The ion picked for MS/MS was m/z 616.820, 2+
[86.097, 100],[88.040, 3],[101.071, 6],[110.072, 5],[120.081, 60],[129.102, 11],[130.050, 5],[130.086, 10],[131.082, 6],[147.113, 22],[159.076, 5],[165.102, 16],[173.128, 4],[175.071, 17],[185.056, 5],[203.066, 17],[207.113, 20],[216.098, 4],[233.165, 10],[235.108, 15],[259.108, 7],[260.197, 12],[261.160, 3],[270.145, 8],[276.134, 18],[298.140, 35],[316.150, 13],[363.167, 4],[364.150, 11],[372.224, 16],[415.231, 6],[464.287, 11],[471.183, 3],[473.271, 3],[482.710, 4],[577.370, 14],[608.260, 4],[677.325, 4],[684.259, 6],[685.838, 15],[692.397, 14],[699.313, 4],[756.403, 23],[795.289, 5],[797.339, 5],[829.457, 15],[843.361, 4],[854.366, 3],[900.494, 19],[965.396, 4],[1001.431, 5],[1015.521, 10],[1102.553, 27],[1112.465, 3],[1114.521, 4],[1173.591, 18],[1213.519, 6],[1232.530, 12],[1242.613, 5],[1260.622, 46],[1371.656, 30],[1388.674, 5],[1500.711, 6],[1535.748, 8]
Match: SFELPWTPQK (99%)
Modifications: none | Bond coverage: 6 of 9 | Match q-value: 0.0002 | Protein match: Putative Micrococcal nuclease (NVIE_012280, A0A060HPJ7) | Order not shown by the fragments: S1-F2, P5-W6, P8-Q9
Annotation:
* 86.097 = Imm-L/I
* 101.071 = Imm-Q
* 120.081 = Imm-F
* 129.102 = y1-H2O
* 130.086 = y1-NH3
* 147.113 = y1
* 207.113 = a2
* 235.108 = b2
* 364.150 = b3
* 372.224 = y3
* 473.271 = y4
* 756.403 = y6

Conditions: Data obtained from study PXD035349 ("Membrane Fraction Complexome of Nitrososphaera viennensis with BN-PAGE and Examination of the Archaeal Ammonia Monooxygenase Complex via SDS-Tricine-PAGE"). The sample was prepared from Nitrososphaera viennensis EN76. The digest was prepared with trypsin. Spectra from Q Exactive HF. Fragment peaks have been charge-reduced to 1+ wherever their charge could be determined.